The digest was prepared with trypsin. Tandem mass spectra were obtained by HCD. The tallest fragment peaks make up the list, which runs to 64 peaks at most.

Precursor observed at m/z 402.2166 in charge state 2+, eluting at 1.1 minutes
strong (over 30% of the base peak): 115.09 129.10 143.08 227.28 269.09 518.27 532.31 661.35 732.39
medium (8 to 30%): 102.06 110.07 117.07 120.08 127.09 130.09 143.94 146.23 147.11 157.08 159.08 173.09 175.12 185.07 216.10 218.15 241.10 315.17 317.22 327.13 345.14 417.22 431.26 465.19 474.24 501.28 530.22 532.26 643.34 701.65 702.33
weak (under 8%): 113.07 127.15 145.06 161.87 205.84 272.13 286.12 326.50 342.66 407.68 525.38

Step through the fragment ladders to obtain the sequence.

The 2+ precursor ion, m/z 402.2166, has neutral mass 802.419 Da.

y ions, from the C-terminus, starting at water plus a proton (19.018):
y1 147.11: +128.09 = K
y2 218.15: +71.04 = A
y3 317.22: +99.07 = V
y4 431.26: +114.04 = N
y5 532.31: +101.05 = T
y6 661.35: +129.04 = E
y7 732.39: +71.04 = A
Interval from the last y ion to the full peptide (MH+): 71.04 = A

From the N-terminus, the b series, with one proton (1.007) as its origin:
b2 143.08: +142.07 = maybe A + A
b3 272.13: +129.05 = E

The assignment is AAETNVAK, and calculation gives its mass as 802.418 Da.

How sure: high
Assigned peaks: imm(E) 102.06 | a2 115.09 | y1-H2O 129.10 | y1-NH3 130.09 | b2 143.08 | y1 147.11 | y2 218.15 | b3 272.13 | internal-TNV 315.17 | y3 317.22 | internal-ETN-H2O 327.13 | internal-ETN 345.14 | y4 431.26 | y5 532.31 | y6-H2O 643.34 | y6 661.35 | y7 732.39